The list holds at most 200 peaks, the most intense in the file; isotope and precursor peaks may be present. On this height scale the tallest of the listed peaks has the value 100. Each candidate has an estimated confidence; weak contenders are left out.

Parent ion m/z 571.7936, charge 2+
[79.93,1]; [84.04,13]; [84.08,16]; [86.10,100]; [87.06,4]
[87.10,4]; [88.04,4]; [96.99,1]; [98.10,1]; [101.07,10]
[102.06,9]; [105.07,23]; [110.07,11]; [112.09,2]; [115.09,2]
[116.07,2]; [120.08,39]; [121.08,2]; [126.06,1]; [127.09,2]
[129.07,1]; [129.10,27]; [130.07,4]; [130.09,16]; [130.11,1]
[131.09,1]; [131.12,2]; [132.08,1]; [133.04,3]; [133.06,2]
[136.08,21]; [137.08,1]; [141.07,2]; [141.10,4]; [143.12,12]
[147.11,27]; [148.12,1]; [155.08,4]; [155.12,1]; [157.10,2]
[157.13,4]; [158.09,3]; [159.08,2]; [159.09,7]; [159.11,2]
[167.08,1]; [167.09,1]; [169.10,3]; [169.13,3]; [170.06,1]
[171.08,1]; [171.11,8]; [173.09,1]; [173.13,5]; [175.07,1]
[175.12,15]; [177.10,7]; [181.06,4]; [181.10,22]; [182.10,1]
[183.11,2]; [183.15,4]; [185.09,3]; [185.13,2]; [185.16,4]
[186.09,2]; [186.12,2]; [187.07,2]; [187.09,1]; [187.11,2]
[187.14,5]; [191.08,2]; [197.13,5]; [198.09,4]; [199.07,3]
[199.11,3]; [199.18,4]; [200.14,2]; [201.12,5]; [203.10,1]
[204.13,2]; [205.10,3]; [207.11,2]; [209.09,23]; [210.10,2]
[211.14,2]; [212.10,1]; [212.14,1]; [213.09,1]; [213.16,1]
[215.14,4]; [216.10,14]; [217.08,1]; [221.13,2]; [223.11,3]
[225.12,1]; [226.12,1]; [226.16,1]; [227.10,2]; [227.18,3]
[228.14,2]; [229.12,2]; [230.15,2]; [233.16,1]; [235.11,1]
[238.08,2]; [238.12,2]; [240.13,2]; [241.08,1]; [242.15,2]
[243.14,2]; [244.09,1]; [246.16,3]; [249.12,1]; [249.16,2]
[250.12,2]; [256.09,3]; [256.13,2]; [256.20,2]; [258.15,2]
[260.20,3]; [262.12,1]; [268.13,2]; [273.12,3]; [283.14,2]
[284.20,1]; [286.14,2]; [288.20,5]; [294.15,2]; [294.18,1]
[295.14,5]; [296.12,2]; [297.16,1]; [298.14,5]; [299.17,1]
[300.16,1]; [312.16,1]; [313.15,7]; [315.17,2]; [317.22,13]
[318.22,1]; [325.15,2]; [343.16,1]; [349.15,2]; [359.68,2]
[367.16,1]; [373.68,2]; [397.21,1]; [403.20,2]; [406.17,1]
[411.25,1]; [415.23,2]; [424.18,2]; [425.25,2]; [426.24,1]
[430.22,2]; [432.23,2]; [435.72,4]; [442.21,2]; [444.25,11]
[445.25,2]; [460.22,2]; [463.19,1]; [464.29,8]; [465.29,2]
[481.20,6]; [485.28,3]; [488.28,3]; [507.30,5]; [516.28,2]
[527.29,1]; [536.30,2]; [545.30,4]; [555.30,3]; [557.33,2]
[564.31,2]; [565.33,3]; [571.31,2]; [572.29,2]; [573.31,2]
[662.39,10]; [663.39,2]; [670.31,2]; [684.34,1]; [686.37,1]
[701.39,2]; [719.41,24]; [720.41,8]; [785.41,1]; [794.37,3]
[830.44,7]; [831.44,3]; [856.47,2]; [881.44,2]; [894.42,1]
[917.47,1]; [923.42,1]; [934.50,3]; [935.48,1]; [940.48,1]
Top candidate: [Gln->pyro-Glu]-QPSQGPTFGIK
How sure: 99%
Next best: -
Mods: cyclisation to pyroglutamate on the N-terminus; Elemental formula: C52H79N13O16; Mass error: -3.6 ppm; Share of listed intensity explained: 59%; Bonds covered: 10 of 10; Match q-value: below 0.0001; From protein: C-1-tetrahydrofolate synthase, cytoplasmic (MTHFD1, P11586); Organism: Homo sapiens; Order not fixed by the main ion series: none
Identified fragments:
y1 147.11
y2 260.20
y3 317.22
y4 464.29
y5 565.33
y6 662.39
y7 719.41
y9 934.50
y10^2+ 516.28
b2 209.09
b3 296.12
b4 424.18
b5 481.20
y1-H2O 129.10
y1-NH3 130.09
y7-H2O 701.39
y8-NH3 830.44
y8-H2O^2+ 415.23
y9-NH3 917.47
b2-H2O 191.08
b4-H2O 406.17
b5-H2O 463.19
a1 84.04
a2 181.10
a3 268.13
int. GP-CO 127.09
int. GI-CO 143.12
int. GP 155.08
int. PS-CO 157.10
int. QG-CO 158.09
int. PS-H2O 167.08
int. GI 171.11
int. FG-CO 177.10
int. PS 185.09
int. QG 186.09
int. SQ-H2O 198.09
int. PT 199.11
int. FG 205.10
int. SQ 216.10
int. TF-CO 221.13
int. GPT-H2O 238.12
int. TF 249.12
int. GPT 256.13
int. SQG 273.12
int. PSQ-H2O 295.14
int. PSQ 313.15
int. GPTF 403.20
imm K-NH3 84.08
imm L/I 86.10
imm Q 101.07
imm F 120.08
imm L/I isotope 87.10
imm F isotope 121.08
y1-H2O isotope 130.11
y1-NH3 isotope 131.09
y1 isotope 148.12
a2 isotope 182.10
b2 isotope 210.10
y3 isotope 318.22
y4 isotope 465.29
y6 isotope 663.39
y7 isotope 720.41
y8-NH3 isotope 831.44

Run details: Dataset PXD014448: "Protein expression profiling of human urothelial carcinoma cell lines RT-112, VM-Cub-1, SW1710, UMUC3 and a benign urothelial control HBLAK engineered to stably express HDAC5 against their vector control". Sample species: Homo sapiens. The sample: strain: UM-UC-3; material: cultured cells; genotype: HDAC5 overexpression (lentiviral); health: urothelial carcinoma; medium: DMEM GlutaMAX with 10% fetal calf serum. enzyme=trypsin. Spectra were recorded on Q Exactive using HCD fragmentation.